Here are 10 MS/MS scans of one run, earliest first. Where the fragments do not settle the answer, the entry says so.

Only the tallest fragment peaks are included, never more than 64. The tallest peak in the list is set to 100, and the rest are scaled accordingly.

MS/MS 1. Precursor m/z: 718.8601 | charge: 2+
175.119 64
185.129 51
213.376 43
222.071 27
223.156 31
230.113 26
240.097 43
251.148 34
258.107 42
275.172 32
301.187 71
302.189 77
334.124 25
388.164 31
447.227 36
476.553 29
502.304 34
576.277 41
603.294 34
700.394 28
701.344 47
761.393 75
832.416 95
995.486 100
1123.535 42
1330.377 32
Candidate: LAEQYAK[+57.0215]ENGTR, probability 75%; else another sequence or form, probability 25%
Assigned peaks:
m/z 175.119: y1
m/z 447.227: y4
m/z 576.277: y5
m/z 761.393: y6
m/z 832.416: y7
m/z 995.486: y8
m/z 1123.535: y9
m/z 185.129: b2
m/z 230.113: int. EQ-CO
m/z 240.097: int. EQ-H2O
m/z 258.107: int. EQ

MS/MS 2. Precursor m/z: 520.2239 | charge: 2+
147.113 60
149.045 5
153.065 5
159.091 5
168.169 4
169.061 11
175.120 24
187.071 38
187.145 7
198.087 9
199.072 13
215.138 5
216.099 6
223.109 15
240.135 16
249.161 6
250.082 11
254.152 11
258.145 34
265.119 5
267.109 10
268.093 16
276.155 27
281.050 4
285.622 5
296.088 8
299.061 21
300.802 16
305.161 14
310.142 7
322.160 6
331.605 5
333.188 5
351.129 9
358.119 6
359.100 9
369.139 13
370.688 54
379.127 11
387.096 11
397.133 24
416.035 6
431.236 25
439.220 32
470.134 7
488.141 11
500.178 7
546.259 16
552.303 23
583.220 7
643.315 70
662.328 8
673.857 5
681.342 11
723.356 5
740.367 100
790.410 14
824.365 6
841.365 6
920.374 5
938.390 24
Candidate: TN[-17.0265]C[+57.0215]ELYEK, probability 75%; else another sequence or form, probability 25%
Assigned peaks:
m/z 147.113: y1
m/z 276.155: y2
m/z 439.220: y3
m/z 552.303: y4
m/z 681.342: y5
m/z 841.365: y6
m/z 938.390: y7
m/z 199.072: b2
m/z 359.100: b3
m/z 488.141: b4
m/z 258.145: y2-H2O
m/z 824.365: y6-NH3
m/z 920.374: y7-H2O
m/z 470.134: b4-H2O
m/z 583.220: b5-H2O
m/z 387.096: int. N[-17.0265]C[+57.0215]E
m/z 500.178: int. N[-17.0265]C[+57.0215]EL

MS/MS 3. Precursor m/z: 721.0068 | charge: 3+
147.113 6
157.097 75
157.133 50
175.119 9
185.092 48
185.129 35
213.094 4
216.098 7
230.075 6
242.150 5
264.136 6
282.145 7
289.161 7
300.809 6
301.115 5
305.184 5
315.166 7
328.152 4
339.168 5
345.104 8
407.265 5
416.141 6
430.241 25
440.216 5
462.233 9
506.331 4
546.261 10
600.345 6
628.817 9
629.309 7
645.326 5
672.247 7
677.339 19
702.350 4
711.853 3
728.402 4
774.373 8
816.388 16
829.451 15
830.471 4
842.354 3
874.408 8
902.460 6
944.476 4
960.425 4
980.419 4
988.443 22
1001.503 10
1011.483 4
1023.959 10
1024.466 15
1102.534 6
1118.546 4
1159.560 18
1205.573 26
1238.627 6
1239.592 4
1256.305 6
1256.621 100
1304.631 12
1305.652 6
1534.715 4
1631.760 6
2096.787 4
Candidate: IAGGDDPTEVSSEKEVQENR selected as M+1, probability 99%
Mods: none | Explained intensity: 36% | Bonds covered: 14 of 19
Assigned peaks:
m/z 175.119: y1
m/z 289.161: y2
m/z 546.261: y4
m/z 645.326: y5
m/z 774.373: y6
m/z 902.460: y7
m/z 1118.546: y9
m/z 1205.573: y10
m/z 1304.631: y11
m/z 1534.715: y13
m/z 1631.760: y14
m/z 816.388: y14++
m/z 988.443: y18++
m/z 1023.959: y19++
m/z 185.129: b2
m/z 242.150: b3
m/z 1024.466: b11-H2O
m/z 157.133: a2
m/z 230.075: int. GGD
m/z 301.115: int. AGGD
m/z 328.152: int. PTE
m/z 345.104: int. GGDD

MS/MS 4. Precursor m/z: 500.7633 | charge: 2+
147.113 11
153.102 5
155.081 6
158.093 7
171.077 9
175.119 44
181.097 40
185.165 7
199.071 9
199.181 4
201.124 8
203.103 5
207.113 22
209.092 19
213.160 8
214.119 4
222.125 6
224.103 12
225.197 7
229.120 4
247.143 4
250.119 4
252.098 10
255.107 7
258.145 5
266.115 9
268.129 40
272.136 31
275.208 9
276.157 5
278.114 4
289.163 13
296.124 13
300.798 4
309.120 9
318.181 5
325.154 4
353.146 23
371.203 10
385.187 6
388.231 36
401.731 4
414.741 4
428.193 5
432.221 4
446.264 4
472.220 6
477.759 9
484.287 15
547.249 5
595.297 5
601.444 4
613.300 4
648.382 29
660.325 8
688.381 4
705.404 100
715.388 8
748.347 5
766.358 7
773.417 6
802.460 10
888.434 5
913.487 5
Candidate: D[-18.0106]TPGFIVNR, probability 55%; else DT[-18.0106]PGFIVNR, probability 30%
Too few site-determining ions to place the modification firmly.
Assigned peaks (top candidate):
m/z 175.119: y1
m/z 289.163: y2
m/z 388.231: y3
m/z 648.382: y5
m/z 705.404: y6
m/z 802.460: y7
m/z 401.731: y7++
m/z 199.071: b2
m/z 296.124: b3
m/z 353.146: b4
m/z 613.300: b6
m/z 158.093: y1-NH3
m/z 272.136: y2-NH3
m/z 371.203: y3-NH3
m/z 484.287: y4-NH3
m/z 688.381: y6-NH3
m/z 278.114: b3-H2O
m/z 171.077: a2
m/z 268.129: a3
m/z 155.081: int. PG
m/z 185.165: int. IV-CO
m/z 213.160: int. IV
m/z 214.119: int. VN
m/z 318.181: int. GFI

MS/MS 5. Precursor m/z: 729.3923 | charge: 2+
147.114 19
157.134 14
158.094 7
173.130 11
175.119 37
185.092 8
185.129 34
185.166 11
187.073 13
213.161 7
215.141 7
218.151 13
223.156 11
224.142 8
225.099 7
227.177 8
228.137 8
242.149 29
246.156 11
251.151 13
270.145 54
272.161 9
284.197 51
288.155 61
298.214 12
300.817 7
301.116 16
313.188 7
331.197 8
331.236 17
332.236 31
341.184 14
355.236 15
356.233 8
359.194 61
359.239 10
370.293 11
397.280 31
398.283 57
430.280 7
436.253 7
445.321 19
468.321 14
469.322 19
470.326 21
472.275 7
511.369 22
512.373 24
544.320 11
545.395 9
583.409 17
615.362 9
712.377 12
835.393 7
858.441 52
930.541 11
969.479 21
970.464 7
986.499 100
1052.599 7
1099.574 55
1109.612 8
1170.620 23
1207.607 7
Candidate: SSLAIQENANALAR, probability 99%
Mods: none | Explained intensity: 53% | Bonds covered: 10 of 13
Assigned peaks:
m/z 175.119: y1
m/z 246.156: y2
m/z 359.239: y3
m/z 430.280: y4
m/z 544.320: y5
m/z 615.362: y6
m/z 858.441: y8
m/z 986.499: y9
m/z 1099.574: y10
m/z 1170.620: y11
m/z 288.155: b3
m/z 359.194: b4
m/z 472.275: b5
m/z 158.094: y1-NH3
m/z 712.377: y7-NH3
m/z 969.479: y9-NH3
m/z 270.145: b3-H2O
m/z 341.184: b4-H2O
m/z 331.197: a4
m/z 157.134: int. LA-CO
m/z 185.129: int. LA
m/z 242.149: int. IQ
m/z 272.161: int. SLA
m/z 298.214: int. LAI
m/z 313.188: int. AIQ

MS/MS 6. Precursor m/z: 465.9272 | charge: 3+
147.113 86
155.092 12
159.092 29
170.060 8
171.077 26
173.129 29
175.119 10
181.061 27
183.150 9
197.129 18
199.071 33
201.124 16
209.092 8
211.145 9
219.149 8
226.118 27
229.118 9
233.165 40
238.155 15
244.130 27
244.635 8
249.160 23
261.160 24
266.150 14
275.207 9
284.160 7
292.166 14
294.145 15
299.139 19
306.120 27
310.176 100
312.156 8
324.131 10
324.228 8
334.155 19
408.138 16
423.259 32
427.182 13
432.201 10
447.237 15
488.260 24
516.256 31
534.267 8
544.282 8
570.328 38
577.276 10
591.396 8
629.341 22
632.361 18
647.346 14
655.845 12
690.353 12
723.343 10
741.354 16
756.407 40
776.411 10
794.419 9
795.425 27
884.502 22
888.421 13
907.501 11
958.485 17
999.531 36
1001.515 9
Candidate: LT[-18.0106]SIDKWFLYK, probability 75%; else LTS[-18.0106]IDKWFLYK, probability 10%; else another sequence or form, probability 15%
Too few site-determining ions to place the modification firmly.
Assigned peaks (top candidate):
m/z 147.113: y1
m/z 310.176: y2
m/z 423.259: y3
m/z 570.328: y4
m/z 756.407: y5
m/z 884.502: y6
m/z 999.531: y7
m/z 197.129: b2
m/z 284.160: b3
m/z 292.166: y2-H2O
m/z 266.150: b3-H2O
m/z 447.237: int. WFL
m/z 577.276: int. DKWF
m/z 159.092: W immonium

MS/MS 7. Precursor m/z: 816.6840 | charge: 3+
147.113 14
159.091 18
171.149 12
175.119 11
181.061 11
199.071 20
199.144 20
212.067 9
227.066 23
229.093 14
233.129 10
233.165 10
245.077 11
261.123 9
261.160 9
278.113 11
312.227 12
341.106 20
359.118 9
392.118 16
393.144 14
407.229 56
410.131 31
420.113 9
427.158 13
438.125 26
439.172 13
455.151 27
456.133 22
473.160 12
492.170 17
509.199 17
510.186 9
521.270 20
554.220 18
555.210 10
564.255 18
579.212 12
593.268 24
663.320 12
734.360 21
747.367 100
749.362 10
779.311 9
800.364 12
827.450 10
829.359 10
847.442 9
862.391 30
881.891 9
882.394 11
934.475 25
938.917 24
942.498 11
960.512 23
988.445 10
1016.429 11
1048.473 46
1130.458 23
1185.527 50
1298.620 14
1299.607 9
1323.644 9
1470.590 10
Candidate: EN[+0.9840]NNVNYDWIHWDPENPYK, probability 85%; else another sequence or form, probability 15%
Mods: deamidation on N2 | Explained intensity: 56% | Bonds covered: 14 of 18
Assigned peaks:
m/z 147.113: y1
m/z 407.229: y3
m/z 521.270: y4
m/z 747.367: y6
m/z 862.391: y7
m/z 1048.473: y8
m/z 1185.527: y9
m/z 593.268: y9++
m/z 1298.620: y10
m/z 800.364: y12++
m/z 881.891: y13++
m/z 938.917: y14++
m/z 988.445: y15++
m/z 245.077: b2
m/z 359.118: b3
m/z 473.160: b4
m/z 227.066: b2-H2O
m/z 341.106: b3-H2O
m/z 455.151: b4-H2O
m/z 456.133: b4-NH3
m/z 554.220: b5-H2O
m/z 229.093: int. NN
m/z 233.129: int. PY-CO
m/z 261.123: int. PY
m/z 278.113: int. NY
m/z 439.172: int. HWD
m/z 159.091: W immonium
m/z 882.394: y13++ isotope

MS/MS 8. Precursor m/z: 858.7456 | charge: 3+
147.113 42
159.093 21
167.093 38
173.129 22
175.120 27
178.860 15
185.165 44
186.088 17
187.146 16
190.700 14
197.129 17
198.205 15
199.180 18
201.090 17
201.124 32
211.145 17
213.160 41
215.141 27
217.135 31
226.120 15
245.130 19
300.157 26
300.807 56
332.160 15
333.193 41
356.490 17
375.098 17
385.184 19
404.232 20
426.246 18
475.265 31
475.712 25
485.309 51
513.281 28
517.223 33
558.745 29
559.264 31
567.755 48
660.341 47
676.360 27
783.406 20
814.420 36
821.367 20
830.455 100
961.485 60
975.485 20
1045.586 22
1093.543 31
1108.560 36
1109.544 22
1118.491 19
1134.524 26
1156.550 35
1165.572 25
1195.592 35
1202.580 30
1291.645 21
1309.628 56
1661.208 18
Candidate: H[+57.0215]QHVFDETTLNSFMGLGQAAWK, probability 40%; else HQH[+57.0215]VFDETTLNSFMGLGQAAWK, probability 30%; else another sequence or form, probability 30%
Too few site-determining ions to place the modification firmly.
Assigned peaks (top candidate):
m/z 147.113: y1
m/z 333.193: y2
m/z 404.232: y3
m/z 475.265: y4
m/z 660.341: y6
m/z 830.455: y8
m/z 961.485: y9
m/z 1108.560: y10
m/z 1195.592: y11
m/z 1309.628: y12
m/z 559.264: b4
m/z 821.367: b6
m/z 475.712: b7++
m/z 1291.645: y12-H2O
m/z 517.223: b8-H2O++
m/z 567.755: b9-H2O++
m/z 167.093: a1
m/z 186.088: int. GQ
m/z 197.129: int. TL-H2O
m/z 215.141: int. TL
m/z 159.093: W immonium

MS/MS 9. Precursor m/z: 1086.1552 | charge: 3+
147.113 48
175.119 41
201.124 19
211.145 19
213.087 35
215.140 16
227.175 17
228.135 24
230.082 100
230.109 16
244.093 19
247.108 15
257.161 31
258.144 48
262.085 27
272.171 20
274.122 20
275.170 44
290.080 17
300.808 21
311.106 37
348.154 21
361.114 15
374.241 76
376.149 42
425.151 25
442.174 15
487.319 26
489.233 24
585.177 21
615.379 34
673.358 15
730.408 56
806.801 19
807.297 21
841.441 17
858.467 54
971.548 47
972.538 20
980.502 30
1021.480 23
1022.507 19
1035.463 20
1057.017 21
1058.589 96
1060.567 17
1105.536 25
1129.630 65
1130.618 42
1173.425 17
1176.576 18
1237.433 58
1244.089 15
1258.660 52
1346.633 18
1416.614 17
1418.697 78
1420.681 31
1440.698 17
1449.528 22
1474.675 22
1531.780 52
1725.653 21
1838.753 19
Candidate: YM[+15.9949]NC[+57.0215]GQTC[+57.0215]IAPDYILC[+57.0215]EASLQDQIVQK + a sodium ion in place of a proton (+21.982 Da) (site open), probability 90%
Assigned peaks:
m/z 147.113: y1
m/z 275.170: y2
m/z 374.241: y3
m/z 487.319: y4
m/z 615.379: y5
m/z 730.408: y6
m/z 858.467: y7
m/z 971.548: y8
m/z 1058.589: y9
m/z 1129.630: y10
m/z 1258.660: y11
m/z 1418.697: y12
m/z 1531.780: y13
m/z 1021.480: y17++
m/z 1057.017: y18++
m/z 1244.089: y21++
m/z 311.106: b2
m/z 425.151: b3
m/z 585.177: b4
m/z 1449.528: b12
m/z 1725.653: b14
m/z 1838.753: b15
m/z 257.161: y2-H2O
m/z 258.144: y2-NH3
m/z 841.441: y7-NH3
m/z 247.108: b2-CH4SO
m/z 201.124: int. SL
m/z 227.175: int. IL
m/z 228.135: int. VQ
m/z 244.093: int. QD
m/z 262.085: int. M[+15.9949]N
m/z 274.122: int. C[+57.0215]I
m/z 290.080: int. C[+57.0215]E

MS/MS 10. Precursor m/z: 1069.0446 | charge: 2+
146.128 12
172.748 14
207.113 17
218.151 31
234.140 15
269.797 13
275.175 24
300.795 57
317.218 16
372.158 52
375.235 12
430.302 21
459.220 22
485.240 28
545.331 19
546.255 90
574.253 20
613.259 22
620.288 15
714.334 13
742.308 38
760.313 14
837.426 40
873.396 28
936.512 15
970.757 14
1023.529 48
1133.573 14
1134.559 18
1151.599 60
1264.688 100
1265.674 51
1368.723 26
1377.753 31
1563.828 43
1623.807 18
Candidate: SFD[-18.0106]ELGEIIQSVYEDLVAK, probability 60%; else S[-18.0106]FDELGEIIQSVYEDLVAK, probability 15%; else SFDE[-18.0106]LGEIIQSVYEDLVAK, probability 15%
Too few site-determining ions to place the modification firmly.
Assigned peaks (top candidate):
m/z 218.151: y2
m/z 317.218: y3
m/z 430.302: y4
m/z 545.331: y5
m/z 837.426: y7
m/z 936.512: y8
m/z 1023.529: y9
m/z 1151.599: y10
m/z 1264.688: y11
m/z 1377.753: y12
m/z 1563.828: y14
m/z 574.253: b5
m/z 760.313: b7
m/z 873.396: b8
m/z 1133.573: y10-H2O
m/z 1134.559: y10-NH3
m/z 613.259: b6-H2O
m/z 742.308: b7-H2O
m/z 207.113: a2
m/z 546.255: a5

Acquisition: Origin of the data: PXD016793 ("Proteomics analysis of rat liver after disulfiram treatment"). The sample derives from Rattus norvegicus. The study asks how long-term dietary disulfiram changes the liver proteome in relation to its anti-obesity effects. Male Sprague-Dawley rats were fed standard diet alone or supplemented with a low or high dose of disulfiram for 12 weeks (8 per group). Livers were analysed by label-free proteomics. Recorded for this sample: strain: Sprague-Dawley; material: liver; treatment: none (standard diet alone); dose: 0 mg/kg body weight; medium: standard diet; time: 12 weeks. Peptides were generated by digestion with trypsin. Fragment spectra were generated by HCD and measured on Q Exactive.